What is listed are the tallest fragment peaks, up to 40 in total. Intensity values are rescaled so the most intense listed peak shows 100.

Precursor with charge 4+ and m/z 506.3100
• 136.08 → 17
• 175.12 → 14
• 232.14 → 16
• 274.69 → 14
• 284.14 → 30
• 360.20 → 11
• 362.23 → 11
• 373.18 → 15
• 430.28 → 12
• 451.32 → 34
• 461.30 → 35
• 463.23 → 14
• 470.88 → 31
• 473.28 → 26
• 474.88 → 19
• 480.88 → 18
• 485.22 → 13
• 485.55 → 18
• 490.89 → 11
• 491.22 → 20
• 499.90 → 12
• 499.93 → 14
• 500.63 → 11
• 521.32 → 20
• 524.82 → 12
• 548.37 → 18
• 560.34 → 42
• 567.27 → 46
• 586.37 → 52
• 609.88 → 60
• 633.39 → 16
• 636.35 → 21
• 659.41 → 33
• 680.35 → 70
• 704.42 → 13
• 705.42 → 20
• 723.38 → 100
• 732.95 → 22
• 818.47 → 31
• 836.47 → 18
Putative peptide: [iTRAQ8plex]-GVPFVVALNK[iTRAQ8plex]VDR, probability 99%
PTMs: an iTRAQ 8-plex tag on the N-terminus and an iTRAQ 8-plex tag on K10
Chemical formula: C79[13C]14H156N24[15N]2O23
Precursor mass error: -6.8 ppm
Intensity explained: 27%
Bonds covered: 8 of 12
From protein: Eukaryotic translation initiation factor 5B (PTTT1_LOCUS49502, A0A8J9SIJ2)
Residues: 120-132
Organism: Phaeodactylum tricornutum
Neutral mass: 2021.211 Da
Fragment annotation: y1 at 175.12 | b1 at 362.23 | b2 at 461.30 | y11+++ at 521.32 | y6++ at 524.82 | y7++ at 560.34 | y8++ at 609.88 | y9++ at 659.41 | b4 at 705.42 | y10++ at 732.95

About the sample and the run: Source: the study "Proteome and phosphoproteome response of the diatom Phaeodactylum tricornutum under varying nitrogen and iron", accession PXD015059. The sample comes from Phaeodactylum tricornutum. Sample details: material: cells. The protease used was trypsin. Data were collected on LTQ Orbitrap Velos.